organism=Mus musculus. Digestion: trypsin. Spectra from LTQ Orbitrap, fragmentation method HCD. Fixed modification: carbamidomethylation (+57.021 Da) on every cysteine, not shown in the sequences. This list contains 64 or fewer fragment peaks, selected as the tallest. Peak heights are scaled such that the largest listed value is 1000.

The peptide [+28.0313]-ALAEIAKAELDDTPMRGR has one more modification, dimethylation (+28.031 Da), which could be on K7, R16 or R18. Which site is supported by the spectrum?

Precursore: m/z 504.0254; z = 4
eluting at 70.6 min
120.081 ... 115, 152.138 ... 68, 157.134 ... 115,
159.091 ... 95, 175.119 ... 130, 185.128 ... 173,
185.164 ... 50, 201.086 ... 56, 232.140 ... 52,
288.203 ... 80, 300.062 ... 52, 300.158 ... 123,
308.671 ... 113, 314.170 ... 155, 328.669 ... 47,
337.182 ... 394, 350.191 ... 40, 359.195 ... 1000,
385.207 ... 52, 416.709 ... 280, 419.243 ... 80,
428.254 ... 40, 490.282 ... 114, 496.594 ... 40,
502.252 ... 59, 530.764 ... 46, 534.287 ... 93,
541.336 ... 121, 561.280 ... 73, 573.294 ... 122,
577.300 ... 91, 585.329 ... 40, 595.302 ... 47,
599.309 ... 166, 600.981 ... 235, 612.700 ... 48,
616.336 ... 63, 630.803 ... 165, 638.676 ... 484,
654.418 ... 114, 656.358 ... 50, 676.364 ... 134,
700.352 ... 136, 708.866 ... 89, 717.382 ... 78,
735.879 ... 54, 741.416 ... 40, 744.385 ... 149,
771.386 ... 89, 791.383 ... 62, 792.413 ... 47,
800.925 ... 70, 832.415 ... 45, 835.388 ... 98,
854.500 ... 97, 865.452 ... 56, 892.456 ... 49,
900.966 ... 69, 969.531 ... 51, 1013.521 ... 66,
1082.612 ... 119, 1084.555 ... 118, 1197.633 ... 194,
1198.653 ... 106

The assignment to K7 agrees with y(6)^2+ at 359.195, y(7)^2+ at 416.709 and y(11)^2+ at 630.803, while the assignment to R16 does not. What is seen for y(6)^2+ at 359.195, y(7)^2+ at 416.709 and y(11)^2+ at 630.803 fits K7 and does not fit R18. Modified at K7: [+28.0313]-ALAEIAK[+28.0313]AELDDTPMRGR.

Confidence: strong
Ions assigned: int(LA-28) 157.134, y(1) 175.119, int(LA) 185.128, a(2) 185.164, int(AE) 201.086, y(2) 232.140, y(5)-17^2+ 300.158, y(5)^2+ 308.671, int(LAE) 314.170, y(6)-18^2+ 350.191, y(6)^2+ 359.195, int(AEIA) 385.207, y(7)^2+ 416.709, int(AK[+28.0313]AE) 428.254, y(13)^3+ 496.594, y(4)-17 502.252, y(9)^2+ 530.764, y(14)^3+ 534.287, y(15)^3+ 577.300, y(5)-17 599.309, y(16)^3+ 600.981, y(5) 616.336, y(11)^2+ 630.803, y(17)^3+ 638.676, y(6)-17 700.352, y(12)^2+ 708.866, y(6) 717.382, y(13)-17^2+ 735.879, y(13)^2+ 744.385, y(14)-17^2+ 792.413, y(14)^2+ 800.925, y(7) 832.415, y(15)^2+ 865.452, y(16)-17^2+ 892.456, y(16)^2+ 900.966